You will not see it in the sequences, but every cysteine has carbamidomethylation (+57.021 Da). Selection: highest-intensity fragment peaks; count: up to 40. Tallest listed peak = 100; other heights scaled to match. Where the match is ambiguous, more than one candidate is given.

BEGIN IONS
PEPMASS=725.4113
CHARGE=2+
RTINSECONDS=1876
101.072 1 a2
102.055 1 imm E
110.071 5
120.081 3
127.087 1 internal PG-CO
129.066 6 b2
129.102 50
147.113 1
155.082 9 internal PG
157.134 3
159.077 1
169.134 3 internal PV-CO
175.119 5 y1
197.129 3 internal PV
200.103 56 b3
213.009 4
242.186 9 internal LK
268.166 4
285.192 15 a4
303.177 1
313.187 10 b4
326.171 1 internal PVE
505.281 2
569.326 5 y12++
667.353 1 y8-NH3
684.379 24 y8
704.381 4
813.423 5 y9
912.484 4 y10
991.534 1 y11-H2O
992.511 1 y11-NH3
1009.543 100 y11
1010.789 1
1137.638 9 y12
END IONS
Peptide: GAALKPVEPGAGAGVR (firm, 99%)
Chemical formula: C63H108N20O19
Mass error: -1.3 ppm
Intensity explained: 77%
Protein match: Neural Wiskott-Aldrich syndrome protein (DPMN_016775, A0A9D4S7H5)
Residues: 412-427
Protein's organism: Dreissena polymorpha
Residues the ladder does not order: G1-A2, P9-V15

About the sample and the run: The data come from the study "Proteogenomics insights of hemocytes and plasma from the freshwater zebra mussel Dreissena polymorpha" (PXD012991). The analysed material came from Dreissena polymorpha. Protease: trypsin. Measured on Q Exactive.